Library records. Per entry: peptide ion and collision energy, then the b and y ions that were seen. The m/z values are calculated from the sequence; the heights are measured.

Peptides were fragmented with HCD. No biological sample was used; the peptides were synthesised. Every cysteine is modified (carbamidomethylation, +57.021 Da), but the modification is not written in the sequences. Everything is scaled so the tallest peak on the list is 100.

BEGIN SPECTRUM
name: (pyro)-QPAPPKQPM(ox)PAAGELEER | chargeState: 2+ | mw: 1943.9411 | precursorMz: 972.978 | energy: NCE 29
ProductMz	relative abundance	ion
175.119	16	y1
280.129	1	b3
304.162	22	y2
377.182	22	b4
433.204	5	y3
474.235	1	b5
546.288	13	y4
602.330	26	b6
675.331	2	y5
730.388	84	b7
732.352	15	y6
736.364	2	y13^2
784.891	3	y14^2
803.389	10	y7
827.441	3	b8
833.417	86	y15^2
868.935	12	y16^2
874.427	2	y8
971.479	42	y9
974.476	11	b9
1118.515	3	y10
1142.566	2	b11
1213.603	2	b12
1215.567	100	y11
1343.626	21	y12
1399.667	2	b14
1471.721	3	y13
1568.774	6	y14
1641.794	3	b16
1770.837	2	b17
END SPECTRUM

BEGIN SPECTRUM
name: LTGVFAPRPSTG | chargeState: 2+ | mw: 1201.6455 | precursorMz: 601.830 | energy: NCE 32
ProductMz	relative abundance	ion
215.139	26	b2
272.160	12	b3
307.666	2	y6^2
361.172	3	y4
371.229	7	b4
416.719	1	y8^2
517.273	2	y5
518.297	2	b5
589.334	2	b6
614.326	61	y6
685.363	40	y7
832.431	100	y8
842.488	1	b8
931.500	6	y9
988.521	43	y10
1089.569	8	y11
END SPECTRUM

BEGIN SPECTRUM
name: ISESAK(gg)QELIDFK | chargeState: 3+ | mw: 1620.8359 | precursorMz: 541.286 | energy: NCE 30
ProductMz	relative abundance	ion
147.113	24	y1
201.123	36	b2
294.181	100	y2
330.166	2	b3
365.690	3	b6^2
409.208	64	y3
417.198	3	b4
429.719	1	b7^2
488.235	7	b5
494.241	4	b8^2
522.292	40	y4
567.811	26	y8^2
603.330	14	y9^2
635.376	36	y5
646.846	35	y10^2
664.838	1	b11^2
711.367	10	y11^2
730.373	5	b6
754.883	51	y12^2
764.419	37	y6
858.432	2	b7
892.477	35	y7
987.474	8	b8
1100.558	6	b9
1134.615	10	y8
1205.652	4	y9
1292.684	6	y10
END SPECTRUM

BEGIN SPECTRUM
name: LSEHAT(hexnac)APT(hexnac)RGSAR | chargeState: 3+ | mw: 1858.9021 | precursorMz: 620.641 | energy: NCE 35
ProductMz	relative abundance	ion
175.119	74	y1
201.123	22	b2
390.210	25	y4
467.225	46	b4
474.249	22	y7^2
509.767	41	y8^2
538.262	41	b5
661.831	38	y9^2
697.350	100	y10^2
765.879	48	y11^2
830.400	21	y12^2
873.916	21	y13^2
947.490	10	y7
END SPECTRUM

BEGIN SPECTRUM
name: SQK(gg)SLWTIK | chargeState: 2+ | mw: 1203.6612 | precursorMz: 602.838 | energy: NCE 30
ProductMz	relative abundance	ion
147.113	88	y1
216.098	67	b2
260.197	45	y2
361.245	65	y3
458.236	46	b3
495.293	30	y7^2
547.324	46	y4
559.322	8	y8^2
658.352	9	b5
660.408	26	y5
747.440	92	y6
844.431	11	b6
945.479	25	b7
989.578	100	y7
END SPECTRUM

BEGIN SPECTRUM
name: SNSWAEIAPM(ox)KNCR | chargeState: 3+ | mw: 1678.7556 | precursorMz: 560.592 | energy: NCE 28
ProductMz	relative abundance	ion
175.119	1	y1
202.082	34	b2
289.114	12	b3
411.191	29	y6^2
446.710	14	y7^2
449.193	2	y3
475.194	2	b4
503.252	15	y8^2
567.773	31	y9^2
577.287	2	y4
603.292	100	y10^2
696.332	46	y11^2
724.323	1	y5
739.848	68	y12^2
788.357	4	b7
796.869	3	y13^2
821.376	27	y6
892.413	12	y7
1005.497	4	y8
1134.539	2	y9
1205.577	2	y10
END SPECTRUM

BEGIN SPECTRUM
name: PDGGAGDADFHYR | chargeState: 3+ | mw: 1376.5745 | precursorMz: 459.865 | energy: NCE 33
ProductMz	relative abundance	ion
175.119	50	y1
213.087	50	b2
238.124	57	y3^2
270.108	16	b3
311.658	50	y4^2
327.130	15	b4
338.182	100	y2
369.172	24	y5^2
398.167	11	b5
404.690	38	y6^2
455.188	6	b6
462.204	15	y7^2
475.241	97	y3
490.715	47	y8^2
526.233	27	y9^2
554.744	16	y10^2
570.215	38	b7
583.255	24	y11^2
622.310	95	y4
640.768	16	y12^2
737.337	67	y5
756.279	13	b9
808.374	64	y6
923.401	29	y7
980.422	78	y8
1051.459	13	y9
1108.481	7	y10
END SPECTRUM

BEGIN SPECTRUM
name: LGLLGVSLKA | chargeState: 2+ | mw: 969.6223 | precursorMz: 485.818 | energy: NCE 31
ProductMz	relative abundance	ion
171.113	27	b2
218.150	31	y2
284.197	67	b3
331.234	10	y3
344.224	1	y7^2
397.281	3	b4
400.766	2	y8^2
418.266	26	y4
441.295	2	b9^2
454.302	2	b5
517.334	12	y5
553.371	1	b6
574.356	100	y6
640.403	3	b7
687.440	73	y7
800.524	19	y8
857.545	66	y9
END SPECTRUM

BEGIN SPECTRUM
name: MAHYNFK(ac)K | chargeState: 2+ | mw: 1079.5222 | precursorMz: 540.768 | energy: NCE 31
ProductMz	relative abundance	ion
147.113	15	y1
203.085	4	b2
317.218	16	y2
340.144	29	b3
439.730	100	y6^2
464.287	8	y3
475.248	24	y7^2
503.207	5	b4
578.330	18	y4
617.250	6	b5
741.393	48	y5
764.318	11	b6
878.452	16	y6
934.424	5	b7
949.489	7	y7
END SPECTRUM